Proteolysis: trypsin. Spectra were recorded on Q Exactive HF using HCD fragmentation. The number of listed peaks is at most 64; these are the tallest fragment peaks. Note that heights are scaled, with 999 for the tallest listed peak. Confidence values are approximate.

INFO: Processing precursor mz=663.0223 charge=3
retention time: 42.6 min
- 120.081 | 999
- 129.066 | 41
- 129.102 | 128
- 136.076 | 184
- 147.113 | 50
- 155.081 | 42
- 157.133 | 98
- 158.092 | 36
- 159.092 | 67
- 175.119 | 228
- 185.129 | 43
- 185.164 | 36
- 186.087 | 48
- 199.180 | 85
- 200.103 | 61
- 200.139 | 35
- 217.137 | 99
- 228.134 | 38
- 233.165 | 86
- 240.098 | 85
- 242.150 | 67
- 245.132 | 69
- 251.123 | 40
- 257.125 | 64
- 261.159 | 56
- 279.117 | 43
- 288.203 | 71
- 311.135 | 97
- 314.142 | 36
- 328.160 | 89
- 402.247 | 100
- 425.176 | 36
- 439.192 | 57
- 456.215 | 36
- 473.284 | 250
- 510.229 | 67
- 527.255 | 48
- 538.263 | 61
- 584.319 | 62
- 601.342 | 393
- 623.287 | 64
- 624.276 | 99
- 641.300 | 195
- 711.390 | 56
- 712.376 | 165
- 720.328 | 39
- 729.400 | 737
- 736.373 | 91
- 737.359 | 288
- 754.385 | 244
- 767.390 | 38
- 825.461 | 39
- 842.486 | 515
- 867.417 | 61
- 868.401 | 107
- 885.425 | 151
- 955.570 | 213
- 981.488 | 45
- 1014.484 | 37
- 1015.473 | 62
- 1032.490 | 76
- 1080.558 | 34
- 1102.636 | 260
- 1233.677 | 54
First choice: QAQQANIMFLIQQANLR [99%]
Modified residues: none
Formula: C86H143N27O25S
Monoisotopic mass: 1986.0469 Da
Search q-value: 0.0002
Order not fixed by the main ion series: Q1-A2, Q4-A5
What each peak is: 120.08 Imm-F, 158.09 y1-NH3, 175.12 y1, 186.09 AN internal, 200.10 b2, 200.14 NI-CO internal, 217.14 IM-CO internal, 228.13 NI internal, 233.17 FL-CO internal, 242.15 IQ internal, 245.13 IM internal, 251.12 MF-CO internal, 257.13 QQ internal, 261.16 FL internal, 279.12 MF internal, 288.20 y2, 311.14 b3-NH3, 328.16 b3, 402.25 y3, 439.19 b4-NH3, 473.28 y4, 510.23 b5-NH3, 527.26 b5, 584.32 y5-NH3, 601.34 y5, 623.29 b6-H2O, 624.28 b6-NH3, 641.30 b6, 712.38 y6-NH3, 729.40 y6, 736.37 b7-H2O, 737.36 b7-NH3, 754.39 b7, 825.46 y7-NH3, 842.49 y7, 867.42 b8-H2O, 868.40 b8-NH3, 885.43 b8, 955.57 y8, 1014.48 b9-H2O, 1015.47 b9-NH3, 1032.49 b9, 1102.64 y9, 1233.68 y10